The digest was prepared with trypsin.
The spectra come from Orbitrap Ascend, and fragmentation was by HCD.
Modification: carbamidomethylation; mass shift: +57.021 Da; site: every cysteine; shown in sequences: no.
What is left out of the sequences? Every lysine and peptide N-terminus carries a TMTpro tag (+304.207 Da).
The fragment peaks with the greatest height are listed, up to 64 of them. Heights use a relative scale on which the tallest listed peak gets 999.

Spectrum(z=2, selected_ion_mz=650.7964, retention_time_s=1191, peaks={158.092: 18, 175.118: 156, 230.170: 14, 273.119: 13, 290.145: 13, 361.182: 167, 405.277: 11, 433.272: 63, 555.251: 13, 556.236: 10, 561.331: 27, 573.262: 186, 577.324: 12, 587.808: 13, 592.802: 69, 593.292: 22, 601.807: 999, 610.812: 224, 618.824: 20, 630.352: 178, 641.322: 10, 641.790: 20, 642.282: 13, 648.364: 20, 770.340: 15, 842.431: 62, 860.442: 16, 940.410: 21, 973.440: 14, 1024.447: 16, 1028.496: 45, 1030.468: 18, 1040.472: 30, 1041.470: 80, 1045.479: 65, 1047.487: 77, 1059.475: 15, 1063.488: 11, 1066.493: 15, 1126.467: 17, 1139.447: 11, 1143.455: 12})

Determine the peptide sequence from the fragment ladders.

The precursor m/z of 650.7964 at charge 2+ translates to a neutral mass of 1299.578 Da.

From the C-terminus, the y series, with water plus one proton (19.018) as its origin:
y1 175.118: +156.100 = R
y2 290.145: +115.027 = D
y3 361.182: +71.037 = A
y5 573.262: +212.080 = a gap (could be D + P, in either order)
Gap from the last y ion to MH+: 727.32 = a gap that this step does not resolve

Reading from the N-terminal end, the b series starts at a proton (1.007):
b1 433.272: +432.265 = Q with the terminal +304.21
b2 561.331: +128.059 = Q
b? 940.410: +379.079 = a gap that this step does not resolve
b? 1126.467: +186.057 = a gap (could be A + D, or E + G, in either order)
From the last b ion to the whole peptide (MH+, less water): 156.11 = R

Given the precursor mass, the b ion at 561.331 and the y ion at 573.262 break bonds that are 167.00 apart: S(+79.97)

Result: QQS[Phospho][212.080 Da]ADR, incomplete where a mass is shown.

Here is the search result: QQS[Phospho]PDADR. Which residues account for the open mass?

PD accounts for the 212.080 gap (calc. 212.080).
Its calculated mass is 1299.578 Da, and the precursor gives 1299.578.

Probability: 99%
Annotation: 175.118 [y1 +R] | 290.145 [y2 +D] | 361.182 [y3 +A] | 573.262 [y5 +PD] | 433.272 [b1 +Q] | 561.331 [b2 +Q] | 940.410 [b5 +S[Phospho]PD] | 1126.467 [b7 +AD] | 158.092 [y1-NH3] | 273.119 [y2-NH3] | 555.251 [y5-H2O] | 556.236 [y5-NH3] | 770.340 [y7-H3PO4] | 630.352 [b3-H3PO4] | 842.431 [b5-H3PO4] | 1028.496 [b7-H3PO4] | 405.277 [a1] | 601.807 [precursor-H3PO4^2+] | 641.790 [precursor-H2O^2+] | 642.282 [precursor-NH3^2+]